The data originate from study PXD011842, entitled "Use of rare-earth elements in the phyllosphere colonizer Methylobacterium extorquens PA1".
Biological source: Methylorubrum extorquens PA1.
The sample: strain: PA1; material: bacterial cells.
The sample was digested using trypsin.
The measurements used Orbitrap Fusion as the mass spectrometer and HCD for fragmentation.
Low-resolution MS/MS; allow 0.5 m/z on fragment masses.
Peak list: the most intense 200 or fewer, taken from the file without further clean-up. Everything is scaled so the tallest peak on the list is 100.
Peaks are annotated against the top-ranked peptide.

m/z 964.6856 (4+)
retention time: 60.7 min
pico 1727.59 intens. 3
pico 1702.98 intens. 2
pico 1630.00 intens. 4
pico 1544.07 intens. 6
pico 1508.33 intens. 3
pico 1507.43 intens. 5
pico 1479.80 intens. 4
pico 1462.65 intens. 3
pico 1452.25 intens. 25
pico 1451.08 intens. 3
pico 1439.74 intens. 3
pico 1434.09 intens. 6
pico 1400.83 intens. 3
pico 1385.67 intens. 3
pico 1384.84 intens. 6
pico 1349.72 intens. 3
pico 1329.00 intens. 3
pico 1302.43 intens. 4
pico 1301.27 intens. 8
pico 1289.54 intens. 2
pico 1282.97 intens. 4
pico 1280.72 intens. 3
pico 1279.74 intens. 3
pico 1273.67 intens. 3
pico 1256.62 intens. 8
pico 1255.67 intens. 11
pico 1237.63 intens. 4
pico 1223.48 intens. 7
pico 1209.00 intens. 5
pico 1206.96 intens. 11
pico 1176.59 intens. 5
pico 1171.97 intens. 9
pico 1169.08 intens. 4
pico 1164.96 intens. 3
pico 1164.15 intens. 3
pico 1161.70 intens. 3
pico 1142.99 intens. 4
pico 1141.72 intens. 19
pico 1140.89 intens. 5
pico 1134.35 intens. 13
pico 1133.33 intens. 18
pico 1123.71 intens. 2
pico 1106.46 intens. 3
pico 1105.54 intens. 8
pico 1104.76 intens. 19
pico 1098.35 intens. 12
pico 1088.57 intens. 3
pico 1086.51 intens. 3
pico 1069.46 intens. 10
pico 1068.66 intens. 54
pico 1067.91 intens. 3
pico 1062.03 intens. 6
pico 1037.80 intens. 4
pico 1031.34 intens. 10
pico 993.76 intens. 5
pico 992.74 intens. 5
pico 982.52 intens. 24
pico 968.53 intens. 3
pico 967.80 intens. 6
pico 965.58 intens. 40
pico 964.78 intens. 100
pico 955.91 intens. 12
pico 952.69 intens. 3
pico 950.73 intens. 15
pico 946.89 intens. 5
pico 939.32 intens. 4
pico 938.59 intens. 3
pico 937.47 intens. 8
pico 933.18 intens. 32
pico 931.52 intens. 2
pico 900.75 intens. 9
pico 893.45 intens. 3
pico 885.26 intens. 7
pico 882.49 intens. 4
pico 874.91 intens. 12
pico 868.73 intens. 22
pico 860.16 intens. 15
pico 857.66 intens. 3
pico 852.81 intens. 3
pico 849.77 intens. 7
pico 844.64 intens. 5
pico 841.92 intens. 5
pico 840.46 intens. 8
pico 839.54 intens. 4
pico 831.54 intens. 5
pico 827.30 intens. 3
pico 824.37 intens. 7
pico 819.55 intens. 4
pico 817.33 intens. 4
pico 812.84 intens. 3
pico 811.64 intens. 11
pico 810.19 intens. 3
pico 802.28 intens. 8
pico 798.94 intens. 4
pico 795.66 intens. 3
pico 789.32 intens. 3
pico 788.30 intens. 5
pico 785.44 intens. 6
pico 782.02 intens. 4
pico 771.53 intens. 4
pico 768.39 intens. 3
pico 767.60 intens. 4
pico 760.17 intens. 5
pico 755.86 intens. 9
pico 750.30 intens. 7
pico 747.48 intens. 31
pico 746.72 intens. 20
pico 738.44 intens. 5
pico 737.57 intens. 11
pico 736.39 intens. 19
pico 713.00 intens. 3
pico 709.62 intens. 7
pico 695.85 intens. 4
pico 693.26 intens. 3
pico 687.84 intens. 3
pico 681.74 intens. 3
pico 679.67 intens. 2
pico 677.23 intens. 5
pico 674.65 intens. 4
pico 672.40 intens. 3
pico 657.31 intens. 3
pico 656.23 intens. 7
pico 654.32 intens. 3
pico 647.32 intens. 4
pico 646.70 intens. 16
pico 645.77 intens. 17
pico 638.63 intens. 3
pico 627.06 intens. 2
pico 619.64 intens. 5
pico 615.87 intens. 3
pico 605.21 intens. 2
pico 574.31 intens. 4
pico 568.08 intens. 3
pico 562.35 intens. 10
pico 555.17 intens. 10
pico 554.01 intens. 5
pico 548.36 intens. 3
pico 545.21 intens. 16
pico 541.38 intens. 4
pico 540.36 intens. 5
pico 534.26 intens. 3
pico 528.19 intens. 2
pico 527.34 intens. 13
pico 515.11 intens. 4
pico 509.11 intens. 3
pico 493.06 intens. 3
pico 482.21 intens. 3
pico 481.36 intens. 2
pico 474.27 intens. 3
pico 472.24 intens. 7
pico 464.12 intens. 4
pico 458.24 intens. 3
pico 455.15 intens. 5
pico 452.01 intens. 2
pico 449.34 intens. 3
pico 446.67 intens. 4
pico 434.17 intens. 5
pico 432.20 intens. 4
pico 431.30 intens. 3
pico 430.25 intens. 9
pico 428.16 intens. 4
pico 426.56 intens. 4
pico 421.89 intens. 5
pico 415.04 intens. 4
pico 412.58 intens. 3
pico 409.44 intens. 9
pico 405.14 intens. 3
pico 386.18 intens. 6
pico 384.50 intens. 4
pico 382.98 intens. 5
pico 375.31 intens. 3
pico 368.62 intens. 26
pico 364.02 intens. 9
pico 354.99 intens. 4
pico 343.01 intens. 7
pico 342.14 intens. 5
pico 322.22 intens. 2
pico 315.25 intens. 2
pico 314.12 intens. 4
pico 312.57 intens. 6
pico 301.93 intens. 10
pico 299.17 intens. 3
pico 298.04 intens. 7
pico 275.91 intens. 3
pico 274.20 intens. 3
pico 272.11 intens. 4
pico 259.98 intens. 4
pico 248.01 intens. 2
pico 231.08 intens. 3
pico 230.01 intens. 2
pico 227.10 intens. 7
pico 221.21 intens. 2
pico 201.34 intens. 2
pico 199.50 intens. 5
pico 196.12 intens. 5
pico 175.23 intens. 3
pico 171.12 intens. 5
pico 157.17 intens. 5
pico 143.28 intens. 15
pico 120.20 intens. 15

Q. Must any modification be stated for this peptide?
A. None.

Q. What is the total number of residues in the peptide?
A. 37 amino acid residues.

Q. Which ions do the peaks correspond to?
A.
1068.66 y20++
933.18 y17++
982.52 y18++
868.73 y16++
1141.72 b12
736.39 y6
1104.76 y31+++
1133.33 y21++
645.77 y12++
545.21 b6
143.28 a2
120.20 imm(F)
950.73 y8
527.34 b6-H2O
811.64 y15++
1206.96 y22++
737.57 y6 isotope
755.86 y21+++
430.25 b5
937.47 b10-H2O
824.37 b9-H2O
157.17 y1-H2O
171.12 b2
946.89 b19++
272.11 b3
771.53 b8
938.59 b10-H2O isotope
175.23 y1
431.30 b5 isotope
528.19 b6-H2O isotope

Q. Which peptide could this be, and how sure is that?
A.
  GLTGTDPEAIEGDSTFEGDVENETTPEGGVDPNHRGR	near certain

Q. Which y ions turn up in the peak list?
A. y1, y6, y8, y12, y15, y16, y17, y18, y20, y21, y22 and y31.

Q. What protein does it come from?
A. Uncharacterized protein (BK022_08945, A0A1S1PAE2), residues 26 to 62.

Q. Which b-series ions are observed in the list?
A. b2, b3, b5, b6, b8, b12 and b19.

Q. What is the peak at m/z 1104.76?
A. For m/z 1104.76, the assignment is y31+++: the last 31 residues (PEAIEGDSTFEGDVENETTPEGGVDPNHRGR), charge 3+.